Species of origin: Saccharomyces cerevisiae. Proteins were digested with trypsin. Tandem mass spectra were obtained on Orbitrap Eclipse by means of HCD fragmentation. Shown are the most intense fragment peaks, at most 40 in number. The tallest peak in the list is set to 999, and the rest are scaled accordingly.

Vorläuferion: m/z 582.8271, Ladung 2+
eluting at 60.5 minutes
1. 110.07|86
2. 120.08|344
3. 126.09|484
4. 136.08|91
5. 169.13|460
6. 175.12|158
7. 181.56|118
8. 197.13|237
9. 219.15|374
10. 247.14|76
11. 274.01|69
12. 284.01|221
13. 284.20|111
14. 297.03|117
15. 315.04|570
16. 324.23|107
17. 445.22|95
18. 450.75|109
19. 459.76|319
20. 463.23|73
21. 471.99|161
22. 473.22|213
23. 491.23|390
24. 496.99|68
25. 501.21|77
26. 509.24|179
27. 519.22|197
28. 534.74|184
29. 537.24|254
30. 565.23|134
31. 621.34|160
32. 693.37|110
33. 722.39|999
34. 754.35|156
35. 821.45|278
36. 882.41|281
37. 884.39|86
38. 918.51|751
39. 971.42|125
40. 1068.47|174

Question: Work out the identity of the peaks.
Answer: 175.12 y1 +R, 621.34 y5, 722.39 y6 +T, 821.45 y7 +V, 918.51 y8 +P, 459.76 y8++, 247.14 b2 +FV, 450.75 y8-H2O++, 219.15 a2, 120.08 Imm-F

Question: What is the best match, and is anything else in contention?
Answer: FVPVTAEFVR
Reliability: 0.99

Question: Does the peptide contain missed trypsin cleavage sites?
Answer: No, none.

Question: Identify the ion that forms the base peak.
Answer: Ion y6 is the peak at m/z 722.39: the last 6 residues (TAEFVR), charge 1+.

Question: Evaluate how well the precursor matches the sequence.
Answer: Error in ppm: +4.9 (calculated m/z 582.8242).

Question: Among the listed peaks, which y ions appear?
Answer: y1, y5, y6, y7 and y8.